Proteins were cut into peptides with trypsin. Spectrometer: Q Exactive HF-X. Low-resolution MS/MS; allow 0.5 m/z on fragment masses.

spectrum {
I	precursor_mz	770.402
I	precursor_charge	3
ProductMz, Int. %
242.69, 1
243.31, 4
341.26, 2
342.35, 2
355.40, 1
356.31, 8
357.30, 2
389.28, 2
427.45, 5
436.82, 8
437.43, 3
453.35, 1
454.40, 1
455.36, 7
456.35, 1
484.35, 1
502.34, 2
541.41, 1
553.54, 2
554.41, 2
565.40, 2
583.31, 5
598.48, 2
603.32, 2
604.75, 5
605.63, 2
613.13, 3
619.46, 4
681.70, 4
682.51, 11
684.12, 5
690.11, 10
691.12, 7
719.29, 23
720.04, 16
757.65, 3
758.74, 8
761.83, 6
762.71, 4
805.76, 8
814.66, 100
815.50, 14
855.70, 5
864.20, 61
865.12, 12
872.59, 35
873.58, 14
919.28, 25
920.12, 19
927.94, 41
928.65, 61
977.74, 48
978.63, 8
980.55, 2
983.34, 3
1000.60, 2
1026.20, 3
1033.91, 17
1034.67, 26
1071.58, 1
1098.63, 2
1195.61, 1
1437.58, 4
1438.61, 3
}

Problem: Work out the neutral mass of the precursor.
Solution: It comes to 2308.184 Da, via (m/z − 1.00728) × 3.

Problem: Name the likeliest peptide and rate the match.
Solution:
* LELVQVSC[+57.0215]GDHAQPTATITIR 0.99

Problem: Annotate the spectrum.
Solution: 814.66 [y15^2]; 864.20 [y16^2]; 977.74 [y18^2]; 927.94 [y17^2]; 872.59 [y8]; 919.28 [y17-18^2]; 719.29 [b13^2]; 1033.91 [y19^2]; 873.58 [y8 M+1]; 682.51 [b6]; 690.11 [y19^3]; 356.31 [b3]; 805.76 [y15-18^2]; 436.82 [y8^2]; 455.36 [b4]; 583.31 [b5]; 427.45 [a4]; 1437.58 [b13]; 243.31 [b2]; 1438.61 [b13 M+1]; 757.65 [y7-18]; 603.32 [y5]; 1000.60 [y9]; 1098.63 [y20^2]; 357.30 [b3 M+1]; 456.35 [b4 M+1]

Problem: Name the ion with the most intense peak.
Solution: The ion observed at m/z 814.66 is y15^2. It represents the last 15 residues (SCGDHAQPTATITIR), charge 2+.

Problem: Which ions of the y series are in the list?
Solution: y5, y8, y9, y15, y16, y17, y18, y19 and y20.

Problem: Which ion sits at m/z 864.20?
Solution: m/z 864.20 is labelled y16^2, which refers to the last 16 residues (VSCGDHAQPTATITIR), charge 2+.

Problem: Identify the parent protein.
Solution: 2-isopropylmalate synthase (leuA, B1XLQ9, Picosynechococcus sp.), residues 409 to 429.